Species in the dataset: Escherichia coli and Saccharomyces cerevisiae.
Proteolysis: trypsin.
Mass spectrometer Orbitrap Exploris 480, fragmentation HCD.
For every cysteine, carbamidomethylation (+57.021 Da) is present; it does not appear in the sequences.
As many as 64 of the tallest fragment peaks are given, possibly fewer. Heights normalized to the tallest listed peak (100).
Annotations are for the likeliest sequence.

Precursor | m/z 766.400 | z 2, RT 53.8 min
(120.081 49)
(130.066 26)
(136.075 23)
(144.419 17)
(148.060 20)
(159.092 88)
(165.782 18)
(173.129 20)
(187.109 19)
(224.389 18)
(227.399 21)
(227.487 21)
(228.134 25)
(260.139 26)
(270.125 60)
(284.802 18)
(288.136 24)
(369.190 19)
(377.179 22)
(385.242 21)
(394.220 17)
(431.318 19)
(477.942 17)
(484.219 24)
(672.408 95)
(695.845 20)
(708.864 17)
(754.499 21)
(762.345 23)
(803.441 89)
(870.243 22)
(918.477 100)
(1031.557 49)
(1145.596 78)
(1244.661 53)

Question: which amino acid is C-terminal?
Arginine (R).

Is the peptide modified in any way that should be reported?
No modification to report.

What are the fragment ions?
{"918.477": "y(8)", "672.408": "y(6)", "803.441": "y(7)", "159.092": "immonium W", "1145.596": "y(10)", "270.125": "b(2)-H2O", "1244.661": "y(11)", "1031.557": "y(9)", "260.139": "a(2)", "228.134": "int NL", "288.136": "b(2)", "484.219": "b(4)-NH3", "369.190": "b(3)-H2O"}

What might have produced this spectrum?
WTVNLDMPSLSLR (99%)